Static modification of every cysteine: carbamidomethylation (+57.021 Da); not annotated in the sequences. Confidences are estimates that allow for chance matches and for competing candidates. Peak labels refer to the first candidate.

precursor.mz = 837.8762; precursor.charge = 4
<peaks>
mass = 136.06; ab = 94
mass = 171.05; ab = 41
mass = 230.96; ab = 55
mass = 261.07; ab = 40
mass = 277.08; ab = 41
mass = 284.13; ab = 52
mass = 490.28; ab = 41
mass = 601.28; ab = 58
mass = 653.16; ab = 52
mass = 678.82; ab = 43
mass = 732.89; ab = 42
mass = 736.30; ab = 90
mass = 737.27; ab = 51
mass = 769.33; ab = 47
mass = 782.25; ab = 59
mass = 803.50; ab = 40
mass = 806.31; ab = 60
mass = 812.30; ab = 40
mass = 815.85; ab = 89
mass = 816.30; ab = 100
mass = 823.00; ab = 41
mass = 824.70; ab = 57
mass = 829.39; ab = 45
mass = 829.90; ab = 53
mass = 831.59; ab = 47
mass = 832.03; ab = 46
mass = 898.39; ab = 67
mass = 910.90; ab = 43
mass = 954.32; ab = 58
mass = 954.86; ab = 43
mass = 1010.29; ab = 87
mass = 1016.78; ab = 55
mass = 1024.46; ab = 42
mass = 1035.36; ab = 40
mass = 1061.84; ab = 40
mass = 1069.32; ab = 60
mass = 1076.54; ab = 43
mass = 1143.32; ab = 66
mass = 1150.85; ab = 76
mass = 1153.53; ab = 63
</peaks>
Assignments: 136.06 [immonium Y] | 171.05 [b2] | 284.13 [b3] | 601.28 [b6] | 782.25 [y6] | 954.32 [y15^2+] | 1024.46 [y8] | 1069.32 [y17^2+] | 1150.85 [y18^2+] | 1153.53 [y9]
Sequence: VAIFGLGDSSTYTENYCDAMEELHSYFTK
Match probability: 0.90
Precursor mass error: +3.5 ppm
Bonds covered: 9 of 28
Measured neutral mass: 3347.476 Da

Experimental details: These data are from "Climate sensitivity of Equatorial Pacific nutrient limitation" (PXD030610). The sample: organism: marine plankton community; material: filtered near-surface seawater particles. For digestion, trypsin was used. Instrument used: Orbitrap Fusion. Fragmentation used: HCD. Fragment tolerance: 0.5 m/z.